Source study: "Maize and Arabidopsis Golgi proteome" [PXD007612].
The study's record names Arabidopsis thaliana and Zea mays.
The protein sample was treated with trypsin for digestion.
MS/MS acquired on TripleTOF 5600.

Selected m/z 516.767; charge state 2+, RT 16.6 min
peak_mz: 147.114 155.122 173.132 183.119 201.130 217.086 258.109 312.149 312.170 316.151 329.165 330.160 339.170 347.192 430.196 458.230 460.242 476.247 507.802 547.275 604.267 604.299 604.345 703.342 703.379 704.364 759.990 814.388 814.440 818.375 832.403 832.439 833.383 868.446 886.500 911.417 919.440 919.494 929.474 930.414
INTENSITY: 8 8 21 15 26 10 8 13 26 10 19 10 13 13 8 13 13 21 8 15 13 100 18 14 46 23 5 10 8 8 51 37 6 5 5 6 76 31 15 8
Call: LSEVGAEAEK (near certain)
Modified residues: none; Explained intensity: 63%; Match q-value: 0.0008; Neutral mass: 1031.519 Da; Order not shown by the fragments: A8-E9
Ion assignments:
147.114,y1
173.132,a2
183.119,b2-H2O
201.130,b2
217.086,SE internal
258.109,GAE internal
312.149,b3-H2O
316.151,SEV internal
330.160,b3
347.192,y3
458.230,y4-H2O
460.242,y9^2
476.247,y4
547.275,y5
604.299,y6
703.379,y7
814.388,y8-H2O
832.403,y8
919.440,y9